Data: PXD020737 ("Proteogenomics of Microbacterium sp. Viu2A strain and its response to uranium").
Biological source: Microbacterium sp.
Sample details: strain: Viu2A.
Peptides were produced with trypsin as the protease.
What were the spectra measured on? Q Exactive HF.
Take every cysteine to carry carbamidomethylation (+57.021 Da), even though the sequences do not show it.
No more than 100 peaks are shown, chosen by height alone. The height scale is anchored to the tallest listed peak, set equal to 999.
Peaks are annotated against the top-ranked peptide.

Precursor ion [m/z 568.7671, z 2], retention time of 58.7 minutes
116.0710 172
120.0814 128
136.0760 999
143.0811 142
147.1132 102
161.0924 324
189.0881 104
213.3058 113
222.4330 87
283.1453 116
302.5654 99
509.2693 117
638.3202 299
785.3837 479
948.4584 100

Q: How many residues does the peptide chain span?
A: It has 10 residues.

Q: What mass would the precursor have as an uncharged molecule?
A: Neutral mass = 2 × (m/z − 1.00728) = 1135.520 Da.

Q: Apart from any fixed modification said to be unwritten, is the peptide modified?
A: Negative.

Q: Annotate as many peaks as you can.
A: 147.1132 = y1 +K | 509.2693 = y5 | 638.3202 = y6 +E | 785.3837 = y7 +F | 948.4584 = y8 +Y | 189.0881 = b2 +ST | 161.0924 = a2 | 120.0814 = immonium F | 136.0760 = immonium Y

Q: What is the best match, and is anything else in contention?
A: STYFEGTGFK
How sure: firm, 99%
Lower-ranked matches: none in contention